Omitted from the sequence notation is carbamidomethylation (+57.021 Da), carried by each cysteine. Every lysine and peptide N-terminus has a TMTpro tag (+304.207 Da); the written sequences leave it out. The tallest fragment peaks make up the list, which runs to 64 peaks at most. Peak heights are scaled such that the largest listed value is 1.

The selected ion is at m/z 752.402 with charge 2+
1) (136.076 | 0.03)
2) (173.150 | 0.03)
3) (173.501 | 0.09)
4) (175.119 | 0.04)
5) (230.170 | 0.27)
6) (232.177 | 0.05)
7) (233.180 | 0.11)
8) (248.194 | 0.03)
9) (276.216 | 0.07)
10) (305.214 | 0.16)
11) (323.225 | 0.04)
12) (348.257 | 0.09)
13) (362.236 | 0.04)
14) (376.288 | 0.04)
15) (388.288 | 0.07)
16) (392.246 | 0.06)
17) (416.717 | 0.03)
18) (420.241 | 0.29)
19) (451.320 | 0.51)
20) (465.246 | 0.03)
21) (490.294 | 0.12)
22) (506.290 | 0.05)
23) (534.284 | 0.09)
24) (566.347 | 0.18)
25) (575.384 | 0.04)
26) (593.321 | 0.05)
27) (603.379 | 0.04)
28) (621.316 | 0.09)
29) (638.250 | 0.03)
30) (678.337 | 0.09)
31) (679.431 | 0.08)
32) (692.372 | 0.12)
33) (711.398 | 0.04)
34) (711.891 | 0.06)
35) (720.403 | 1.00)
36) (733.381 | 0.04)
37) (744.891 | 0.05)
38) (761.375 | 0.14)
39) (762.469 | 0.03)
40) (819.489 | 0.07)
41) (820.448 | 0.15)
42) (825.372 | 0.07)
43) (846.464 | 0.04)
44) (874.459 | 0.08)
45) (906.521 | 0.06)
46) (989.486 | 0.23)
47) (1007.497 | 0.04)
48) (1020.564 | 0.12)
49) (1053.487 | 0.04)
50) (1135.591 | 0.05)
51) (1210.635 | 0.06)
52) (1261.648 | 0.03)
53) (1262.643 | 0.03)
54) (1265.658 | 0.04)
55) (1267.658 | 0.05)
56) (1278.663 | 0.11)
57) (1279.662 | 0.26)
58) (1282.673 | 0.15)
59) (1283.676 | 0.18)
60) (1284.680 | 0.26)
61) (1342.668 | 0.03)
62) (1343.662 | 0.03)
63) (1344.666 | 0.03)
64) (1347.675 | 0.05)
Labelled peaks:
451.320: y1 +K
566.347: y2 +D
679.431: y3 +I
420.241: b1 +D
534.284: b2 +N
621.316: b3 +S
678.337: b4 +G
825.372: b5 +M[+15.9949]
1053.487: b7 +ID
762.469: y4-CH4SO
819.489: y5-CH4SO
906.521: y6-CH4SO
1020.564: y7-CH4SO
761.375: b5-CH4SO
874.459: b6-CH4SO
989.486: b7-CH4SO
392.246: a1
506.290: a2
593.321: a3
720.403: prec-CH4SO++
305.214: cleaved tag
Call: DNSGM[+15.9949]IDK
Confidence in the match: 0.99
Modified residues: oxidation on M5; Calculated monoisotopic mass: 1502.7896 Da; Neutral mass: 1502.789 Da; Residues whose order the peaks leave open: none

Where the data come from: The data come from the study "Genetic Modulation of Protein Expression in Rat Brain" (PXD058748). organism=Rattus norvegicus. Brain proteomes of two parental rat strains and 29 HXB/BXH recombinant inbred strains were profiled by TMT-based proteomics to map genetic regulation of protein expression. Runs are fractions of pooled TMT-labelled samples, so individual strains are mixed within each run. The sample: material: whole brain. The peptides result from digestion with trypsin. The mass spectrometer used was Orbitrap Fusion, with HCD as the fragmentation method.